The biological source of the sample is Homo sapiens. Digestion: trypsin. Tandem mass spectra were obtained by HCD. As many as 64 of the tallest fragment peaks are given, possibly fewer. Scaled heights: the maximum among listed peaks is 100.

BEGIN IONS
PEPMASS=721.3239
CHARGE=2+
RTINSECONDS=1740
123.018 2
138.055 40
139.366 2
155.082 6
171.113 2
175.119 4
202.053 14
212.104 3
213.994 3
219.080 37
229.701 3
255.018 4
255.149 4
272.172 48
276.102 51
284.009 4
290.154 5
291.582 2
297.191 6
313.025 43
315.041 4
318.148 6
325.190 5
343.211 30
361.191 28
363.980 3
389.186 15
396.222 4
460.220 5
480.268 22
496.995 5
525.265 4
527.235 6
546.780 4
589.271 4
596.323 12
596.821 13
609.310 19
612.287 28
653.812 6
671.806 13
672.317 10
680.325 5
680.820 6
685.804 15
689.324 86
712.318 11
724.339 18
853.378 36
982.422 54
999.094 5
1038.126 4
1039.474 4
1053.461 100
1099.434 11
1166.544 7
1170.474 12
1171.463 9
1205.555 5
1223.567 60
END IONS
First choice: AM(ox)GLAEEDEHAPR
Conf.: confident, 99%
PTMs: oxidation on M2 | Chemical formula: C58H92N18O23S | Bond coverage: 12 of 12 | Species: Homo sapiens
Identified fragments:
175.119,y1 +R
272.172,y2 +P
343.211,y3 +A
480.268,y4 +H
609.310,y5 +E
724.339,y6 +D
853.378,y7 +E
982.422,y8 +E
1053.461,y9 +A
527.235,y9 2+
1166.544,y10 +L
1223.567,y11 +G
612.287,y11 2+
685.804,y12 2+ +M(ox)
219.080,b2 +AM(ox)
276.102,b3 +G
389.186,b4 +L
460.220,b5 +A
589.271,b6 +E
1099.434,b10
1170.474,b11 +A
255.149,y2-NH3
1205.555,y11-H2O
155.082,b2-CH4SO
212.104,b3-CH4SO
396.222,b5-CH4SO
525.265,b6-CH4SO
361.191,a4
689.324,parent-CH4SO 2+
712.318,parent-H2O 2+
171.113,int(GL)
318.148,int(M(ox)GL)